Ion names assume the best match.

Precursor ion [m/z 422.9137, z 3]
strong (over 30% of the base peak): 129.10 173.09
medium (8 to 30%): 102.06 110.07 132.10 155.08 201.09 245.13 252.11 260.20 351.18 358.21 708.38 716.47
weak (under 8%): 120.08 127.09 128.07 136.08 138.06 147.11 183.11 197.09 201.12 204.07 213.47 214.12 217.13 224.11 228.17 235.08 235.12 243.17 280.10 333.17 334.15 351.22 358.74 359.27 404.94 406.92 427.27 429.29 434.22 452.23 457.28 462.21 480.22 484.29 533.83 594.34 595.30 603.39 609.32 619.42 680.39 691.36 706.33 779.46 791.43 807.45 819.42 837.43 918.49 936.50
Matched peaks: 132.10 = y1; 260.20 = y2; 359.27 = y3; 619.42 = y5; 716.47 = y6; 358.74 = y6^2; 427.27 = y7^2; 484.29 = y8^2; 533.83 = y9^2; 201.09 = b2; 243.17 = y2-NH3; 173.09 = a2; 351.18 = int. VNH; 358.21 = int. PFI; 457.28 = int. PFIV; 480.22 = int. EVNH; 102.06 = imm. E; 110.07 = imm. H; 120.08 = imm. F
Leading candidate: AEVNHPFIVKL - 99%
Modifications: none | Formula: C60H95N15O15 | Precursor error: +4.8 ppm | Intensity explained: 48% | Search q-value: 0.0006 | Protein match: Ribosomal protein S6 kinase alpha-2 (RPS6KA2, Q15349) | Location: 114-124 | Neutral mass: 1265.719 Da

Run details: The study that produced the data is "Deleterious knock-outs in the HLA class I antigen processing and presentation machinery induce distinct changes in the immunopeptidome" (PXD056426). Sample organism: Homo sapiens. Recorded for this sample: strain: HAP1; material: cultured cells; extract: HLA class I immunopeptides (W6/32 immunoprecipitation). Protease digestion: not performed. MS2 spectra: HCD, acquired on Q Exactive HF.